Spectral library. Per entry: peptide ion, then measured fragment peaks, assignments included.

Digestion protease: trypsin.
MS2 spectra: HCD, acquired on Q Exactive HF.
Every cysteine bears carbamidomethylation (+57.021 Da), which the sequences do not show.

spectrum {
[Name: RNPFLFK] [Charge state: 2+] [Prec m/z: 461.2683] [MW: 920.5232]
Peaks
120.081	999 "Imm-F"
129.102	447 "y1-H2O"
130.086	368 "y1-NH3"
132.081	76
136.075	149
145.061	226
147.113	536 "y1"
157.108	52
158.093	53
159.091	765
159.111	48
175.117	123
187.086	61
201.123	51
202.083	121
213.086	78
215.113	95
216.113	141
232.139	108
244.108	178
244.142	315
257.160	50
258.140	109 "b4++"
271.150	236 "b2"
272.176	64
276.170	50 "y2-H2O"
290.153	134
294.182	286 "y2"
301.127	50
331.209	73
332.211	77
349.691	52
351.697	66
360.164	168
361.170	177
363.686	74
388.161	69
389.162	108
406.710	70
418.241	550
419.243	619
420.709	367
487.278	101 "a4"
493.276	51
498.247	55 "b4-NH3"
514.299	47
515.270	430 "b4"
526.752	112
531.323	384
532.327	684
564.315	61
579.299	117
600.362	498 "a5"
628.355	782 "b5"
718.407	54
719.408	130
726.366	56
747.430	315 "a6"
748.424	128
775.425	360 "b6"
792.457	55
793.433	62
833.457	81
840.408	116
}
Confidence in the match: 85%

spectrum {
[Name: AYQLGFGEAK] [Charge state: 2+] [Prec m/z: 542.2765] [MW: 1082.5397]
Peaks
120.081	461 "Imm-F"
129.066	48
129.102	369 "y1-H2O"
130.086	101 "y1-NH3"
136.076	999 "Imm-Y"
143.081	49
143.118	64 "internal-LG-CO"
147.113	190 "y1"
157.133	58
159.076	63 "internal-GE-CO"
159.092	68
159.112	66
169.133	55
171.113	66 "internal-LG"
173.128	75
175.119	153
177.102	48
183.113	56
185.164	82
187.072	98 "internal-GE"
187.108	151
187.143	103
197.128	91
199.180	59
200.139	122 "y2-H2O"
201.123	90 "y2-NH3"
207.113	544 "a2"
213.159	54
215.139	59
218.150	175 "y2"
228.134	57
235.108	140 "b2"
242.150	122 "internal-QL"
258.108	71 "internal-GEA"
258.145	57
265.119	72
267.115	68
292.129	79 "internal-YQ"
363.166	118 "b3"
404.213	124 "y4"
416.221	97 "y8-H2O++"
429.198	166
551.280	77 "y5"
608.304	367 "y6"
641.337	74
674.348	49
712.373	61
721.387	293 "y7"
756.357	92
781.413	58
783.410	57
788.425	55
812.427	69
827.397	58
831.436	57 "y8-H2O"
832.421	219 "y8-NH3"
849.444	108 "y8"
868.465	53
883.466	51
898.440	66
918.502	53
940.483	86
969.474	62
1011.515	72
}
Confidence in the match: 99%

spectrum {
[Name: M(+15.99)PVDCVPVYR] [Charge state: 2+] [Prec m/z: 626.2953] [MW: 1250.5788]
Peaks
120.081	153
129.102	232
130.065	65
130.086	68
133.043	58 "Imm-C(cam)"
136.076	459 "Imm-Y"
143.118	51
147.113	119
153.102	85
159.092	94
169.133	142 "internal-PV-CO"
171.112	44
173.128	69
175.119	321 "y1"
181.096	282 "b2-CH4SO"
187.144	163
197.128	83 "internal-PV"
200.073	43
201.123	45
207.111	58
209.103	48
215.139	96
217.101	86 "a2"
228.068	56
245.095	185 "b2"
252.135	60
262.155	59
280.166	150 "b3-CH4SO"
303.214	71
306.126	110
312.155	74 "internal-PVD"
321.155	75 "y2-NH3"
338.183	60 "y2"
344.163	160 "b3"
349.152	63
367.160	94
395.192	54 "b4-CH4SO"
419.154	66
472.213	42
510.162	59
517.276	108 "y4-NH3"
534.303	934 "y4"
552.779	185 "y9++"
557.771	65
585.290	84
594.297	783 "p-CH4SO++"
608.287	53
609.282	60
617.297	72 "p-H2O++"
617.363	54
633.372	233 "y5"
641.372	45
653.288	54
793.402	434 "y6"
908.428	999 "y7"
918.441	205
978.477	49
1007.497	490 "y8"
1014.514	55
1017.475	59
1036.471	44
1037.462	94
1038.482	54
1104.547	299 "y9"
}
Confidence in the match: 99%

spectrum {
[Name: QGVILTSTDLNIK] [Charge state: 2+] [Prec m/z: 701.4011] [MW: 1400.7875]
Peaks
120.081	809
129.066	126
129.102	693 "y1-H2O"
130.086	239 "y1-NH3"
136.076	999
147.113	512 "y1"
157.133	305
158.092	131 "a2"
159.092	137
168.077	158 "b2-H2O"
169.133	124
173.128	158
175.119	320
185.128	247
185.164	124
186.087	518 "b2"
187.144	167
197.129	148
199.180	123
200.103	155
201.123	186
215.139	247
228.134	120
233.165	121
240.098	192
240.134	142
242.150	118
257.125	180
257.161	127 "a3"
260.197	136 "y2"
267.145	146 "b3-H2O"
268.128	207 "b3-NH3"
285.156	876 "b3"
313.187	220
328.161	102
343.234	619
353.224	220
374.241	166 "y3"
380.229	119 "b4-H2O"
381.212	194 "b4-NH3"
398.240	108 "b4"
441.247	138
444.281	192
487.328	162 "y4"
515.320	216
600.346	210 "y11-NH3++"
614.389	152
692.399	195 "p-H2O++"
703.405	106 "y6"
745.370	141
761.465	213
790.432	328 "y7"
796.395	150
848.487	620
891.479	735 "y8"
961.571	450
968.499	130
1004.562	602 "y9"
1072.610	132
1089.635	292
1117.648	422 "y10"
1124.583	108
1200.659	115
1217.695	113
}
Confidence in the match: 99%

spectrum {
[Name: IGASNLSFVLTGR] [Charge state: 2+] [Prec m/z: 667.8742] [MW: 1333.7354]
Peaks
120.081	77 "Imm-F"
129.066	18 "internal-GA"
129.101	40
131.081	20 "internal-AS-CO"
136.075	90
143.118	39 "a2"
147.112	28
159.076	29 "internal-AS"
159.092	19
171.112	339 "b2"
175.119	72 "y1"
183.113	71 "internal-LS-H2O"
197.128	37 "internal-LT-H2O"
199.180	21
200.139	31 "internal-NL-CO"
201.123	18 "internal-LS"
202.082	71 "internal-SN"
215.139	21 "internal-LT"
216.098	41 "internal-GAS"
223.107	31
228.134	34 "internal-NL"
228.686	46
232.141	72 "y2"
240.134	30
242.150	105 "b3"
250.119	23
273.120	31 "internal-ASN"
311.170	42 "b4-H2O"
312.130	25
315.167	39 "internal-SNL"
316.162	30 "y3-NH3"
329.181	26 "b4"
330.140	31 "internal-GASN"
333.187	111 "y3"
334.178	33 "internal-SFV"
337.150	33
371.229	43 "internal-VLTG"
380.192	38
398.202	87
408.187	94
415.230	37 "a5"
425.215	26 "b5-H2O"
426.197	114 "b5-NH3"
429.247	21 "y4-NH3"
443.223	70 "b5"
446.271	177 "y4"
447.266	27
511.290	52
528.312	29 "y5-NH3"
539.283	39 "b6-NH3"
545.340	171 "y5"
556.312	26 "b6"
692.408	326 "y6"
761.429	30 "y7-H2O"
762.422	18
779.440	999 "y7"
892.524	305 "y8"
989.549	28 "y9-NH3"
1006.566	274 "y9"
1075.575	23
1093.599	271 "y10"
1164.631	100 "y11"
1204.639	39 "y12-NH3"
1221.659	278 "y12"
}
Confidence in the match: 99%

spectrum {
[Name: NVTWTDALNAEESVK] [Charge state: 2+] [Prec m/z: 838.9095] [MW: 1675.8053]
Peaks
127.086	53
129.066	47
129.102	40 "y1-H2O"
130.065	78
130.086	48 "y1-NH3"
130.733	36
132.081	47
136.076	39
141.102	89
147.113	97 "y1"
159.091	178 "Imm-W"
169.097	122
186.123	999 "a2"
187.087	50
197.091	47 "b2-NH3"
201.124	24 "internal-VT"
214.118	587 "b2"
228.685	62
246.181	44 "y2"
256.129	38
260.139	258 "internal-TW-CO"
270.122	34 "internal-TW-H2O"
288.135	250 "internal-TW"
297.155	371 "b3-H2O"
298.142	61 "b3-NH3"
299.139	32
315.166	293 "b3"
333.214	103 "y3"
389.180	29 "internal-TWT"
403.159	27 "internal-WTD"
444.171	26 "internal-NAEE"
444.245	26 "y4-H2O"
462.256	144 "y4"
466.206	30
474.196	26 "internal-WTDA"
483.234	134 "b4-H2O"
485.232	29
498.221	26
504.209	27 "internal-TWTD"
513.197	33
557.244	40
569.265	31
575.244	26
586.282	29
591.298	136 "y5"
662.336	160 "y6"
670.316	33
673.317	25 "y12-NH3++"
715.333	36
723.350	41 "y13-H2O++"
759.354	29 "y7-NH3"
770.345	26 "b7-H2O"
776.376	351 "y7"
889.462	296 "y8"
960.497	277 "y9"
1012.461	25
1075.524	437 "y10"
1158.559	58 "y11-H2O"
1176.574	887 "y11"
1344.646	41 "y12-H2O"
1362.651	390 "y12"
1445.708	37
1446.688	36
1463.700	455 "y13"
}
Confidence in the match: 99%